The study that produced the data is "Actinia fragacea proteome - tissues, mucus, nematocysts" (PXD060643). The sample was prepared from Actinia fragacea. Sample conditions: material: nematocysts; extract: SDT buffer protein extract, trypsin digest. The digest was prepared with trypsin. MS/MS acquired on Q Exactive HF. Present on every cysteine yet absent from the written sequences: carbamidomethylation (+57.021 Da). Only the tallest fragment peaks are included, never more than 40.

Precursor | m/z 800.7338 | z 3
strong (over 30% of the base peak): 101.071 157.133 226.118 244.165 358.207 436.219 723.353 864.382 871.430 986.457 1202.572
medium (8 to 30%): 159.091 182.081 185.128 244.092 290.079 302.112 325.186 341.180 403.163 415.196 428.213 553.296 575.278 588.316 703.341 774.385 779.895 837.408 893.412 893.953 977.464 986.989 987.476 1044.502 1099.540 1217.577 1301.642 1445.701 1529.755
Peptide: LAQDWLDIPQVLDPADMVNPK and a sodium ion in place of a proton (+21.982 Da), position not fixed by the fragments
Certainty: 90%
Fragment matches: 101.071 = Imm-Q, 157.133 = a2, 159.091 = Imm-W, 185.128 = b2, 226.118 = internal PQ, 244.092 = internal QD, 244.165 = y2, 302.112 = internal DW, 325.186 = internal PQV, 341.180 = y3-NH3, 358.207 = y3, 415.196 = internal DWL, 428.213 = b4, 436.219 = y8(2+), 553.296 = internal PQVLD, 588.316 = y5, 703.341 = y6, 774.385 = y7, 837.408 = y15(2+), 864.382 = b7, 871.430 = y8, 893.953 = y16(2+), 977.464 = b8, 986.457 = y9, 986.989 = y17(2+), 1044.502 = y18(2+), 1099.540 = y10, 1202.572 = b10, 1301.642 = b11, 1529.755 = b13